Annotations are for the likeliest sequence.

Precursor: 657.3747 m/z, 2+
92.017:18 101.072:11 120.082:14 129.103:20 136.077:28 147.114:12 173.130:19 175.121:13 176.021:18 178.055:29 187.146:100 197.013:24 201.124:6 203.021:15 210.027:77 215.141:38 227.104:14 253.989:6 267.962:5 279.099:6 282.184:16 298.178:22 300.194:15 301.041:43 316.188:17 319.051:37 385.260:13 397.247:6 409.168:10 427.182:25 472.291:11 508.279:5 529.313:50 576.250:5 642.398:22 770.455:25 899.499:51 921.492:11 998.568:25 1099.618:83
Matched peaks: y1 +R (175.121), y3 +PI (385.260), y4 +S (472.291), y5 +G (529.313), y6 +I (642.398), y7 +Q (770.455), y8 +E (899.499), y9 +V (998.568), y10 +T (1099.618), b2 +TI (215.141), b3 +T (316.188), b3-H2O (298.178), b4-H2O (397.247), a2 (187.146), int. TV-CO (173.130), int. TV (201.124), imm(Q) (101.072)
Suggested sequence: TITVEQIGSPIR
Estimated probability: 99%
Modified residues: none
Monoisotopic mass: 1312.7351 Da
Precursor mass error: -0.2 ppm
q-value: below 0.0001
Observed mass: 1312.735 Da
Order not fixed by the main ion series: T1-I2, P10-I11

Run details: The protein sample was treated with trypsin for digestion. Tandem mass spectra were obtained on Q Exactive.